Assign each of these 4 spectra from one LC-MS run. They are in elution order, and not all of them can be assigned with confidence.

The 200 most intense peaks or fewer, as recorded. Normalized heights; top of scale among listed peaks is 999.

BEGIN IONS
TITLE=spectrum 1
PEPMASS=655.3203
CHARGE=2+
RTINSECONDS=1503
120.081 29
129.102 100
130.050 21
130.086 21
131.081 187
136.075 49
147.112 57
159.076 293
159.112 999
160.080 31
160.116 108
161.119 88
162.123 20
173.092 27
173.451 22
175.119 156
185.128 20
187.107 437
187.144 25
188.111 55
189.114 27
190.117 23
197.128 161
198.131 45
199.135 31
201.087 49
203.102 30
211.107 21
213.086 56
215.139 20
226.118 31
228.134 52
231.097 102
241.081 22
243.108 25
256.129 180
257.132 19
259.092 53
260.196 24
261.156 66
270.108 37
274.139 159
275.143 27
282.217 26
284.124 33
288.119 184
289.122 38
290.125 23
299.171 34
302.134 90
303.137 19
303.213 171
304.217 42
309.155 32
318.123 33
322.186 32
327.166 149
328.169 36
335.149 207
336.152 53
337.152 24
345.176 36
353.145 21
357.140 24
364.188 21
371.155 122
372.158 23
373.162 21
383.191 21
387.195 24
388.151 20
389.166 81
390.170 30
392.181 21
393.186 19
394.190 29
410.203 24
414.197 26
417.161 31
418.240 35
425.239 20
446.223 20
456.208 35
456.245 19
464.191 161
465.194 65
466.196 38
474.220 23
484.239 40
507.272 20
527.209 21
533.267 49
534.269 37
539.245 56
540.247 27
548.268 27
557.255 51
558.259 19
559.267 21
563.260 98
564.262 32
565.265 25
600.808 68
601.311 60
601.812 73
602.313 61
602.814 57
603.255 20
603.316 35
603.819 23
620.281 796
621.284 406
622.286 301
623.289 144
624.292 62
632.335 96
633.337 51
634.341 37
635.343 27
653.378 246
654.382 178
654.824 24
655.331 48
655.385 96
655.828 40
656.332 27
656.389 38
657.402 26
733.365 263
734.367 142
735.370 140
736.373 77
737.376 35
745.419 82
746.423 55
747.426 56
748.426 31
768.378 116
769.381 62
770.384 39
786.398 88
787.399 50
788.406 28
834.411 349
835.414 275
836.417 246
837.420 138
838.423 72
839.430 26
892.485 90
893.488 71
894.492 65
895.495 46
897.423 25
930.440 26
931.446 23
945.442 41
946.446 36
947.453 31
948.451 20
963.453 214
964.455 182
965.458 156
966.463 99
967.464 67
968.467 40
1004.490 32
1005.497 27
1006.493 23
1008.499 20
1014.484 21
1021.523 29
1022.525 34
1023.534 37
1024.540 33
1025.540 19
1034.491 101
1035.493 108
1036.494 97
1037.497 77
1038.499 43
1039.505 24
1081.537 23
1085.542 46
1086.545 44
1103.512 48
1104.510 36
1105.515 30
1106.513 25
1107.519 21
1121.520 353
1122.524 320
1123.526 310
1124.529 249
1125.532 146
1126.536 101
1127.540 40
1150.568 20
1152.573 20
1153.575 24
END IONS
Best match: SAEEFLVDDKR picked at isotope +1 90%
Interpreted peaks: 120.081 imm. F, 131.081 a2, 159.076 b2, 160.080 b2 isotope, 175.119 y1, 270.108 b3-18, 288.119 b3, 289.122 b3 isotope, 303.213 y2, 304.217 y2 isotope, 389.166 a4, 390.170 a4 isotope, 417.161 b4, 418.240 y3, 533.267 y4, 534.269 y4 isotope, 632.335 y5, 633.337 y5 isotope, 634.341 y5 2nd isotope, 635.343 y5 3rd isotope, 654.824 precursor^2, 655.331 precursor^2 isotope, 655.828 precursor^2 2nd isotope, 656.332 precursor^2 3rd isotope, 745.419 y6, 746.423 y6 isotope, 892.485 y7, 893.488 y7 isotope, 894.492 y7 2nd isotope, 895.495 y7 3rd isotope, 1021.523 y8, 1022.525 y8 isotope, 1023.534 y8 2nd isotope, 1024.540 y8 3rd isotope, 1150.568 y9

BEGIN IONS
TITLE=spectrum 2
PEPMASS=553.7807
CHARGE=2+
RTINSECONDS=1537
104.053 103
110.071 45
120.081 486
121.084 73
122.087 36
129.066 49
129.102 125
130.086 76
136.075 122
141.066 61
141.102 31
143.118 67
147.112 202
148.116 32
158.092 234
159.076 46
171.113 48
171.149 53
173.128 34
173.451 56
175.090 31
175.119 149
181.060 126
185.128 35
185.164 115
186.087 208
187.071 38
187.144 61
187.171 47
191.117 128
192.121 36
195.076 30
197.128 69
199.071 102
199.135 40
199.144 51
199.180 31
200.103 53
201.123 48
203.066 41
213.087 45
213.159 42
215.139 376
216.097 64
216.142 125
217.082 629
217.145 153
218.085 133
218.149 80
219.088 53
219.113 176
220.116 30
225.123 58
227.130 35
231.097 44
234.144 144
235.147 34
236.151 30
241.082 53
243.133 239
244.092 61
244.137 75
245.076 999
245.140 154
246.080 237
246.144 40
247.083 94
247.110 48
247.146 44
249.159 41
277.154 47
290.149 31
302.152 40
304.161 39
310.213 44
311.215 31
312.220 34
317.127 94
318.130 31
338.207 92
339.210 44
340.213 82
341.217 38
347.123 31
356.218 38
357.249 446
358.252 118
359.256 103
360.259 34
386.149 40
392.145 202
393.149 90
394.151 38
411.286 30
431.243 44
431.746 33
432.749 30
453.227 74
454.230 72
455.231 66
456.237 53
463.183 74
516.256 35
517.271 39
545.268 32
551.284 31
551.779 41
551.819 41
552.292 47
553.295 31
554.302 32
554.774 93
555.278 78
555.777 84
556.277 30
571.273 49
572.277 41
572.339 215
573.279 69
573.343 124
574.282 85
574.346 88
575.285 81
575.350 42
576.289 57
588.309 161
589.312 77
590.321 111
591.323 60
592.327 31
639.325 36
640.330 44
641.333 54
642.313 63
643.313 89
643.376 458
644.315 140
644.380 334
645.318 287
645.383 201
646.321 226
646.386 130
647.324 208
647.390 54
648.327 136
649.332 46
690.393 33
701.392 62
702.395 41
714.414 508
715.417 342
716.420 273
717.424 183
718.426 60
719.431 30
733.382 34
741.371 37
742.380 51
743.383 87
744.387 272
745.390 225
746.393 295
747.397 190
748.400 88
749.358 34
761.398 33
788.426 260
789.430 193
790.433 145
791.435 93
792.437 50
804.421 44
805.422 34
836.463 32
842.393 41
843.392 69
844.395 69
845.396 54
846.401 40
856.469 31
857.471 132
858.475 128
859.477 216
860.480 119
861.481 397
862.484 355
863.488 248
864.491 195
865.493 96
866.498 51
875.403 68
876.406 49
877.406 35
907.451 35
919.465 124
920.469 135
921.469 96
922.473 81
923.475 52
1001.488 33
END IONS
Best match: DEFAASQPLK picked at isotope +1 99%
Interpreted peaks: 120.081 imm. F, 121.084 imm. F isotope, 129.102 y1-18, 130.086 y1-17, 147.112 y1, 148.116 y1 isotope, 217.082 a2, 218.085 a2 isotope, 245.076 b2, 246.080 b2 isotope, 247.083 b2 2nd isotope, 290.149 int(FAA), 357.249 y3, 358.252 y3 isotope, 392.145 b3, 393.149 b3 isotope, 394.151 b3 2nd isotope, 431.243 y8^2, 431.746 y8^2 isotope, 463.183 b4, 572.339 y5, 573.343 y5 isotope, 574.346 y5 2nd isotope, 575.350 y5 3rd isotope, 643.376 y6, 644.380 y6 isotope, 645.383 y6 2nd isotope, 646.386 y6 3rd isotope, 714.414 y7, 715.417 y7 isotope, 716.420 y7 2nd isotope, 717.424 y7 3rd isotope, 861.481 y8, 862.484 y8 isotope, 863.488 y8 2nd isotope, 864.491 y8 3rd isotope

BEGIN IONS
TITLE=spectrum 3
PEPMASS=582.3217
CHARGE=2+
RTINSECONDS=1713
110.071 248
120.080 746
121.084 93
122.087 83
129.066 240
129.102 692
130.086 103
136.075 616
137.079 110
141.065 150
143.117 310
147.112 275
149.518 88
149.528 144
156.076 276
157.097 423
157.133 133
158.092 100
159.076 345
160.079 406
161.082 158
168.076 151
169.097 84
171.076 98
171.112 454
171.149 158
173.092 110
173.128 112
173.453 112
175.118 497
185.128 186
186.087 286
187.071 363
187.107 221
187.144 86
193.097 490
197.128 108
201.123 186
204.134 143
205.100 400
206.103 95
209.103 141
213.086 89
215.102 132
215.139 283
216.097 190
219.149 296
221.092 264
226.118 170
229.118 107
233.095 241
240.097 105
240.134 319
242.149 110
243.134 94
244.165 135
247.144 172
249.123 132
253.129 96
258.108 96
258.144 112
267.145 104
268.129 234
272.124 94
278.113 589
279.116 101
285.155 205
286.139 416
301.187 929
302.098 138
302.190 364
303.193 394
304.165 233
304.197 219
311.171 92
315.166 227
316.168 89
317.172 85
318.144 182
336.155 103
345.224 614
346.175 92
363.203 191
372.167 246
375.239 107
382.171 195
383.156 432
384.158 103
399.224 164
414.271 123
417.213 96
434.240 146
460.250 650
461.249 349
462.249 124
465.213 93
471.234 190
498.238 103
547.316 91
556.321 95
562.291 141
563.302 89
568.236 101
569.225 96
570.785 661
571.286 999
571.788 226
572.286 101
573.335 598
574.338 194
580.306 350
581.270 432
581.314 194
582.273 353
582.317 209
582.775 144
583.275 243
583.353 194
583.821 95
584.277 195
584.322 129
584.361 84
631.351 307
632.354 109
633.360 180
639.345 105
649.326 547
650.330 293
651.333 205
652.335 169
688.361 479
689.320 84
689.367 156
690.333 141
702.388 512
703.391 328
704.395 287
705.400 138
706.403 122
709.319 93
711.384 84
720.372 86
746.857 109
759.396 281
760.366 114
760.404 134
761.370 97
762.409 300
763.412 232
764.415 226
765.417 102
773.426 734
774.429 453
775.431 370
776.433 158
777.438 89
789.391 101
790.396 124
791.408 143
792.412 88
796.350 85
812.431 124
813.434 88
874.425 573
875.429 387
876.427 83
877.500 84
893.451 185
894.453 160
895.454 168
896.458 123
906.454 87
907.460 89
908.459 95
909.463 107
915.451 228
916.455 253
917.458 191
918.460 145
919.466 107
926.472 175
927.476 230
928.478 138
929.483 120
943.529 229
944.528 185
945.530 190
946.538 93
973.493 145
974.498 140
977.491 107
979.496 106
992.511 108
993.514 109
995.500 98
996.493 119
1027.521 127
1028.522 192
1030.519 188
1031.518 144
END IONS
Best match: M[+15.9949]KAIEIADVR picked at isotope +2 30%
Interpreted peaks: 158.092 y1-17, 175.118 y1, 399.224 y7-18^2, 460.250 b4, 461.249 b4 isotope, 462.249 b4 2nd isotope, 571.286 b5-18, 572.286 b5-18 isotope, 573.335 y5, 574.338 y5 isotope, 581.314 precursor^2, 702.388 b6, 703.391 b6 isotope, 704.395 b6 2nd isotope, 705.400 b6 3rd isotope, 773.426 b7, 774.429 b7 isotope, 775.431 b7 2nd isotope, 776.433 b7 3rd isotope

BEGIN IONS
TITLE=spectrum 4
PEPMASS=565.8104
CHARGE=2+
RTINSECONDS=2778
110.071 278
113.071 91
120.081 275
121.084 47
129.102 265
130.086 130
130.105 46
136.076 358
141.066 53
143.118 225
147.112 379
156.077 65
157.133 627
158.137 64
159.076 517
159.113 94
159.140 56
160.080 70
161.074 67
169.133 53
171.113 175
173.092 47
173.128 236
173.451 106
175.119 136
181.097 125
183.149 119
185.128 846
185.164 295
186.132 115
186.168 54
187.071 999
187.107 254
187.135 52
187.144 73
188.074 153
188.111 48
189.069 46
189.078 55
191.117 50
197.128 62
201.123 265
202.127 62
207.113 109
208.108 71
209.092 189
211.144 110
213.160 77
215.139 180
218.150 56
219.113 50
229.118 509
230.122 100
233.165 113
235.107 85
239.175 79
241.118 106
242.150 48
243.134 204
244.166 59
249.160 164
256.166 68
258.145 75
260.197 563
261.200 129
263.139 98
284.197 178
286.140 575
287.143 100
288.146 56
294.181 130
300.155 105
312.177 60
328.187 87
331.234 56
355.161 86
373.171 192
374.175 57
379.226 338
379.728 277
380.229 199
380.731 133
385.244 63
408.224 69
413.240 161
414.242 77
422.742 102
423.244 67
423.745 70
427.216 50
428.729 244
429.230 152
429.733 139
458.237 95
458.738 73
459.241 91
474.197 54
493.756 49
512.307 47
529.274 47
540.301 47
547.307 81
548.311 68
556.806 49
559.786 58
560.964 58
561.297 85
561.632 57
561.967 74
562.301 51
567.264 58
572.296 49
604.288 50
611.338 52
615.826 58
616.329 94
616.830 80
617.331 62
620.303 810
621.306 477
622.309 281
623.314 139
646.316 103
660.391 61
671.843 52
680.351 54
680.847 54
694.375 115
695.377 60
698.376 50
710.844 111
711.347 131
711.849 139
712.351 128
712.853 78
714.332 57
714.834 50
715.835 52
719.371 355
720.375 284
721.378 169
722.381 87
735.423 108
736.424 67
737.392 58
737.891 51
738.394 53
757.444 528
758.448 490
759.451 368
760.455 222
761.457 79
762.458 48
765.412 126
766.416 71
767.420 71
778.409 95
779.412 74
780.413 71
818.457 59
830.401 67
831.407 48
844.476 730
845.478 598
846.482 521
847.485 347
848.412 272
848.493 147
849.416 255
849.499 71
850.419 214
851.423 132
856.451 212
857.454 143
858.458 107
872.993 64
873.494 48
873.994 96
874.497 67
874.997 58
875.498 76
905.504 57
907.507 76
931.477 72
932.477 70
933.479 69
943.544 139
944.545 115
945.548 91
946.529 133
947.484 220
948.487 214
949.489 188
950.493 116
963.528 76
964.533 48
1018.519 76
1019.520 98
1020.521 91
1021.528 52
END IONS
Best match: DAVSPLTDLAK picked at isotope +1 99%
Interpreted peaks: 129.102 y1-18, 130.086 y1-17, 130.105 y1-18 isotope, 147.112 y1, 159.076 a2, 160.080 a2 isotope, 187.071 b2, 201.123 y2-17, 202.127 y2-17 isotope, 218.150 y2, 258.145 a3, 286.140 b3, 287.143 b3 isotope, 300.155 int(DLA), 331.234 y3, 355.161 b4-18, 373.171 b4, 374.175 b4 isotope, 379.226 y7^2, 379.728 y7^2 isotope, 380.229 y7^2 2nd isotope, 380.731 y7^2 3rd isotope, 422.742 y8^2, 423.244 y8^2 isotope, 423.745 y8^2 2nd isotope, 427.216 int(PLTD), 540.301 int(PLTDL), 547.307 y5, 548.311 y5 isotope, 611.338 int(PLTDLA), 660.391 y6, 757.444 y7, 758.448 y7 isotope, 759.451 y7 2nd isotope, 760.455 y7 3rd isotope, 844.476 y8, 845.478 y8 isotope, 846.482 y8 2nd isotope, 847.485 y8 3rd isotope, 943.544 y9, 944.545 y9 isotope, 945.548 y9 2nd isotope

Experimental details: Digestion of the proteins employed trypsin. MS2 spectra: HCD, acquired on Orbitrap Fusion.